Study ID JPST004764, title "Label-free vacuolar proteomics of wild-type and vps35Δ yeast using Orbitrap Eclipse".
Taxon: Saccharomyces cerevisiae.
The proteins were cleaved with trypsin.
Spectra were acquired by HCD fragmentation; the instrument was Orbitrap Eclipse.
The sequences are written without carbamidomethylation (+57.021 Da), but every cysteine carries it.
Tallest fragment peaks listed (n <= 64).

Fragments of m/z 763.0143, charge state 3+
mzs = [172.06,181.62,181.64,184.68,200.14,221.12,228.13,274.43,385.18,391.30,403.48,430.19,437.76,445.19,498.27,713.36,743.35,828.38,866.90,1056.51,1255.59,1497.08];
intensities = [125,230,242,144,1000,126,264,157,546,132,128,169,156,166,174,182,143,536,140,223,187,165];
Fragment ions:
y3+: 385.18
y4+: 498.27
y6+: 713.36
y7+: 828.38
y9+: 1056.51
b2+: 228.13
b4+: 430.19
b7+: 743.35
a2+: 200.14
int SDLE: 445.19
Peptide candidates:
1) NISDLEAGTDTNDIDNTIHQT (confidence 0.90)
Monoisotopic mass: 2286.0248 Da; Bond coverage: 8 of 20; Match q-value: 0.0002; From protein: Probable ATP-dependent permease (ADP1, P25371); Species: Saccharomyces cerevisiae; Measured neutral mass: 2286.021 Da; Specificity: one end was not made by the enzyme; Stretches of unproven order: N1-I2, S3-D4, L5-A7, G8-N12, D13-I14, N16-T17, H19-T21